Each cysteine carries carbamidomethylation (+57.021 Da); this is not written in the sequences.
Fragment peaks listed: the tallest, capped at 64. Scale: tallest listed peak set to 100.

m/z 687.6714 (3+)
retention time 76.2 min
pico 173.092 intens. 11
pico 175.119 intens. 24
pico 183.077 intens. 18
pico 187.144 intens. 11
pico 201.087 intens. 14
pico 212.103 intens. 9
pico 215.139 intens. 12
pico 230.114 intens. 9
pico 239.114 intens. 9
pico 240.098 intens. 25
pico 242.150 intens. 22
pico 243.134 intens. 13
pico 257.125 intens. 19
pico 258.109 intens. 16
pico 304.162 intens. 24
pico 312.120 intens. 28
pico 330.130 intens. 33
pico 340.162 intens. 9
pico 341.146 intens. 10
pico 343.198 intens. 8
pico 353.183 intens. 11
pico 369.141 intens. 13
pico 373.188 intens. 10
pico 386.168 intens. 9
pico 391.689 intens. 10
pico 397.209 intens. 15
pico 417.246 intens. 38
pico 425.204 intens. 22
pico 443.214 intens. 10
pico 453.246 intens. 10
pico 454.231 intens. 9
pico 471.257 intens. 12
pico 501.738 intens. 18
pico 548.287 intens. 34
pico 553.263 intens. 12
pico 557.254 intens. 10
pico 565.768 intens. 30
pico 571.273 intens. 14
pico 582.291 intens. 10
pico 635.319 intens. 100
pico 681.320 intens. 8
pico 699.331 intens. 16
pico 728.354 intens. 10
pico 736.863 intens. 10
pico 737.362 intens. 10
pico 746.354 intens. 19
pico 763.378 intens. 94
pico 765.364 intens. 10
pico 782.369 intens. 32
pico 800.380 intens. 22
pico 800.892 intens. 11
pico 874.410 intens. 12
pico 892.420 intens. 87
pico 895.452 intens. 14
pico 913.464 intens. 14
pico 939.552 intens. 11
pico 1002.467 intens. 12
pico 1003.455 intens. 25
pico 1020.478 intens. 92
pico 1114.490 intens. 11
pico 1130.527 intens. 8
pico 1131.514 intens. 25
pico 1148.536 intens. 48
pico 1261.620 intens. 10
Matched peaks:
* 175.119 = y1 +R
* 304.162 = y2 +E
* 417.246 = y3 +L
* 548.287 = y4 +M
* 635.319 = y5 +S
* 763.378 = y6 +Q
* 892.420 = y7 +E
* 1020.478 = y8 +Q
* 1148.536 = y9 +Q
* 1261.620 = y10 +L
* 201.087 = b2 +EA
* 330.130 = b3 +E
* 443.214 = b4 +L
* 571.273 = b5 +Q
* 699.331 = b6 +Q
* 800.380 = b7 +T
* 913.464 = b8 +L
* 746.354 = y6-NH3
* 373.188 = y6-H2O++
* 874.410 = y7-H2O
* 1002.467 = y8-H2O
* 1003.455 = y8-NH3
* 501.738 = y8-H2O++
* 1130.527 = y9-H2O
* 1131.514 = y9-NH3
* 565.768 = y9-H2O++
* 736.863 = y12-H2O++
* 737.362 = y12-NH3++
* 800.892 = y13-H2O++
* 183.077 = b2-H2O
* 312.120 = b3-H2O
* 425.204 = b4-H2O
* 553.263 = b5-H2O
* 681.320 = b6-H2O
* 782.369 = b7-H2O
* 895.452 = b8-H2O
* 173.092 = a2
* 187.144 = TL-CO internal
* 212.103 = QT-H2O internal
* 215.139 = TL internal
* 230.114 = QT internal
* 240.098 = QE-H2O internal
* 242.150 = LQ internal
* 243.134 = EL internal
* 257.125 = QQ internal
* 258.109 = QE internal
* 343.198 = QTL internal
* 386.168 = QQE internal
* 471.257 = LQQT internal
Sequence: EAELQQTLQQEQSMLER (firm)
Modified residues: none; Chemical formula: C84H141N25O33S; Precursor error: +3.8 ppm; Share of listed intensity explained: 88%; Bond coverage: 15 of 16; Protein match: Plectin (LOC113834516, A0A8C2MMF7); Location: 2207-2223

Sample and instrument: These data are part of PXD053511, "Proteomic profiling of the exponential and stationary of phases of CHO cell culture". This one is from Cricetulus griseus. Experimental condition: strain: CHO-K1GS (non-antibody producing); material: cell pellet; medium: CD FortiCHO with 4 mM L-glutamine; treatment: cycloheximide before harvest; dose: 100 µg/ml for 5 min; time: 96 h (exponential phase). Proteins were digested with trypsin. The fragmentation method was HCD, and the measurements were made on Orbitrap Eclipse.